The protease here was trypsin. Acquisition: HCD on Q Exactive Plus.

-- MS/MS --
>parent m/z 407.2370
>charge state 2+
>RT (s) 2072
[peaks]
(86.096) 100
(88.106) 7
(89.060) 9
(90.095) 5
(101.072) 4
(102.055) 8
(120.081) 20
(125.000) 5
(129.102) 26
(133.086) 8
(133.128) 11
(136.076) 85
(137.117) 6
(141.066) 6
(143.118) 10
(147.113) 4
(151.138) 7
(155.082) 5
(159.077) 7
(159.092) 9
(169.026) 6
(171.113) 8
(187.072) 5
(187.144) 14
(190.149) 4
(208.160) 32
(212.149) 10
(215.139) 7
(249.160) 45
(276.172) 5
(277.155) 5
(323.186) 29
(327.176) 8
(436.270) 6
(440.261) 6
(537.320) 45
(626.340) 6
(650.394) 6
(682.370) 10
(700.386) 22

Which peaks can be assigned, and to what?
{"immonium L/I": 86.096, "y1-H2O": 133.128, "immonium Y": 136.076, "y1": 151.138, "int(TL-CO)": 187.144, "y2-H2O": 190.149, "y2": 208.160, "int(TL)": 215.139, "a2": 249.160, "b2": 277.155, "y3": 323.186, "y4": 436.270, "y5": 537.320, "y6-H2O": 682.370, "y6": 700.386}

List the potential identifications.
LYTLDGK[+4.0251]
Chance of being right: 0.99
Next best: none in contention